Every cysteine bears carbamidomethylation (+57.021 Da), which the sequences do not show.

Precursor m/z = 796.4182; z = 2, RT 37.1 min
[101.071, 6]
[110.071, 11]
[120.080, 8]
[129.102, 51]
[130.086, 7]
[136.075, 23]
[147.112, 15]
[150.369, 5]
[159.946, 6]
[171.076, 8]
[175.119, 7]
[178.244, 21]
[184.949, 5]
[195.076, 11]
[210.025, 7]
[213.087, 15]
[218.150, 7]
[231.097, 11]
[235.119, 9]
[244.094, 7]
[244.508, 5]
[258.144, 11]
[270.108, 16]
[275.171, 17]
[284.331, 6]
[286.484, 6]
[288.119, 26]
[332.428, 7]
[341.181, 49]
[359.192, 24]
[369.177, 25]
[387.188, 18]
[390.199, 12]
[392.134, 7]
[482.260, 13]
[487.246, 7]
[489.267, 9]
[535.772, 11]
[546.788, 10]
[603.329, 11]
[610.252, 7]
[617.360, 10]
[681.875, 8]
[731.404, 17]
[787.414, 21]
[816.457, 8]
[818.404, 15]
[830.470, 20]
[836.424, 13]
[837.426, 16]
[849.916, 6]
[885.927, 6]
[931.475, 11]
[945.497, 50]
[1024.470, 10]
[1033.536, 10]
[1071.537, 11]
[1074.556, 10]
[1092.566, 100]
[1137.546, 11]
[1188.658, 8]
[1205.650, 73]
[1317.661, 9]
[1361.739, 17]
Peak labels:
120.080: immonium F
129.102: y1-H2O
130.086: y1-NH3
147.112: y1
213.087: b2-H2O
218.150: y2
231.097: b2
244.094: internal N(deam)GA
258.144: y3-NH3
270.108: b3-H2O
275.171: y3
288.119: b3
359.192: a4
369.177: b4-H2O
387.188: b4
390.199: y4
482.260: b5-H2O
489.267: y5
546.788: y10^2
603.329: y11^2
617.360: y6
731.404: y7
787.414: parent-H2O^2
830.470: y8
945.497: y9
1074.556: y10-H2O
1092.566: y10
1205.650: y11
1317.661: b12
1361.739: y13
Match: ETGVLFDVNKVN(deam)GAK 0.99
Chemical formula: C70H114N18O24; Monoisotopic mass: 1590.8253 Da; Matched intensity: 64%; Bonds covered: 13 of 14; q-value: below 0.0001; Observed mass: 1590.822 Da; Residues the ladder does not order: E1-T2

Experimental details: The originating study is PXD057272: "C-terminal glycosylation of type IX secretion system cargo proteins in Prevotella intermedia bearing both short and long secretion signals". The sample comes from Prevotella intermedia ATCC 25611 = DSM 20706. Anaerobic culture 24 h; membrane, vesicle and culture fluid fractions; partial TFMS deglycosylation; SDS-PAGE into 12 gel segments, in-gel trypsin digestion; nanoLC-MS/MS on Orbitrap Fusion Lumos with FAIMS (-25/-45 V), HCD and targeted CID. Recorded for this sample: strain: ATCC 25611; medium: brain-heart infusion and tryptic soy broth with hemin, vitamin K and cysteine; time: 24 h growth. Protease: trypsin. The peptide ions were fragmented by HCD; the mass spectrometer was Orbitrap Fusion Lumos.